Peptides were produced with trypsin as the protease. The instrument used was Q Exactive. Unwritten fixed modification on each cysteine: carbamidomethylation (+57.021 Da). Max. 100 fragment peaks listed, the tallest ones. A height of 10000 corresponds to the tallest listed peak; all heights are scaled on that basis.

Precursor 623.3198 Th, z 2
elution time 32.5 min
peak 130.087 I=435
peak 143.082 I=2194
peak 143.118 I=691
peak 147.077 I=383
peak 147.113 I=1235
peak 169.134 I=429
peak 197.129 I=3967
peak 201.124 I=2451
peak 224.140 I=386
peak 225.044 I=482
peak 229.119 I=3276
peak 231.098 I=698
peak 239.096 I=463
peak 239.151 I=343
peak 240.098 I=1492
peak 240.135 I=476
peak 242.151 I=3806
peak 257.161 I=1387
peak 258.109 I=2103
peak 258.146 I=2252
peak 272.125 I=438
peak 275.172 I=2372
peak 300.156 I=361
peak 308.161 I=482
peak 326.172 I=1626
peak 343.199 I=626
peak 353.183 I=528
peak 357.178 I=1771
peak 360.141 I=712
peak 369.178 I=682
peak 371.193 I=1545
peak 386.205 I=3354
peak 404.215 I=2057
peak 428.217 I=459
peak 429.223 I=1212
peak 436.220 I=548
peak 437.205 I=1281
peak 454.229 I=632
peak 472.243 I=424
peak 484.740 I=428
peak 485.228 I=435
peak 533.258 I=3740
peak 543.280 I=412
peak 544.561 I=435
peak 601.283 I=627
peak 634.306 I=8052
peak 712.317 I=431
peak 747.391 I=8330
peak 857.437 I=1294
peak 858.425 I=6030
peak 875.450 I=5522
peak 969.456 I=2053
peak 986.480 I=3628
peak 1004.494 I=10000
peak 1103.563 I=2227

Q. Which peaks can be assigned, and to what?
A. 147.113 y1+, 275.172 y2+, 404.215 y3+, 533.258 y4+, 634.306 y5+, 747.391 y6+, 875.450 y7+, 1004.494 y8+, 1103.563 y9+, 143.082 b2+, 242.151 b3+, 371.193 b4+, 130.087 y1-NH3+, 257.161 y2-H2O+, 258.146 y2-NH3+, 386.205 y3-H2O+, 857.437 y7-H2O+, 858.425 y7-NH3+, 429.223 y7-H2O++, 986.480 y8-H2O+, 543.280 y9-H2O++, 224.140 b3-H2O+, 353.183 b4-H2O+, 343.199 a4+, 201.124 internal VE-CO, 229.119 internal VE, 231.098 internal TE, 240.098 internal EQ-H2O, 258.109 internal EQ, 300.156 internal AVE, 357.178 internal VEQ, 360.141 internal TEE, 428.217 internal AVEQ, 472.243 internal EQLT

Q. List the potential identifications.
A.
  AAVEQLTEEQK, 0.99

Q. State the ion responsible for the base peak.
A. m/z 1004.494 = y8+; the last 8 residues (EQLTEEQK), charge 1+.